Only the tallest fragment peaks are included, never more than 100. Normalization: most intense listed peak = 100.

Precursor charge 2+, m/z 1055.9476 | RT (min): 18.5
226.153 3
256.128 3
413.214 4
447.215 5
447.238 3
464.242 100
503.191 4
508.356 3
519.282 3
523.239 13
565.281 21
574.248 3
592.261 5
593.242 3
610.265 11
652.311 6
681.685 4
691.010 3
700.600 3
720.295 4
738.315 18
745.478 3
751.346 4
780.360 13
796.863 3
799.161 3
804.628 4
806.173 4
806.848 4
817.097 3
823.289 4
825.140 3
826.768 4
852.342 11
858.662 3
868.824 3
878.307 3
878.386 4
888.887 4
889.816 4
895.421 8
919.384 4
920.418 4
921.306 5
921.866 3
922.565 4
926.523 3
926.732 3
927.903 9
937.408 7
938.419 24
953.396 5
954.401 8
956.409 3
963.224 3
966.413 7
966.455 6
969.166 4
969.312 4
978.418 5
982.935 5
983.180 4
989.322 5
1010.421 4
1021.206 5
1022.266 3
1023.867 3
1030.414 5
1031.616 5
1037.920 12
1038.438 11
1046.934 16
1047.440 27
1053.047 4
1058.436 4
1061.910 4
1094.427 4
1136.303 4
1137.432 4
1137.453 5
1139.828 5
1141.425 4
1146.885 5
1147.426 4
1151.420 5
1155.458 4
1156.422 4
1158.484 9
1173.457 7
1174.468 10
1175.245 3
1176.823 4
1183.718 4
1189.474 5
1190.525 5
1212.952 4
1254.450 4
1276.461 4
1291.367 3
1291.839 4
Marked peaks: 565.281 [y5]; 593.242 [b6-NH3]; 610.265 [b6]; 652.311 [y6]; 720.295 [b7-H2O]; 738.315 [b7]; 780.360 [y7]; 852.342 [b8]; 920.418 [y9-H2O]; 938.419 [y9]; 953.396 [b9]; 1010.421 [b10]; 1046.934 [parent-H2O(2+)]; 1047.440 [parent-NH3(2+)]; 1155.458 [b11-H2O]; 1156.422 [b11-NH3]; 1158.484 [y11]; 1173.457 [b11]; 1174.468 [b11 isotope]
Ranked matches:
* SSYGQSQNTGYGTQSTPQGY | 90%
Calculated monoisotopic mass: 2109.8876 Da | Mass error: -3.3 ppm | Intensity explained: 30% | Cleavages seen: 9 of 19 | Source protein: RNA-binding protein FUS (FUS, P35637) | Precursor neutral mass: 2109.881 Da | Order not shown by the fragments: S1-S6, G12-T13, T16-Y20

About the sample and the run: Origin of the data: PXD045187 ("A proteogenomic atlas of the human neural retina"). The sample originates from Homo sapiens. Proteogenomic atlas of the healthy human neural retina, combining long-read RNA sequencing, whole-genome sequencing and shotgun proteomics to find novel transcript and protein isoforms. Neural retina from three donors without visual impairment was digested with several proteases to maximise coverage and searched against a custom database of predicted novel open reading frames. Experimental condition: material: neural retina; clinical group: healthy (no visual impairment). Enzyme: chymotrypsin. Acquisition instrument: timsTOF Pro 2.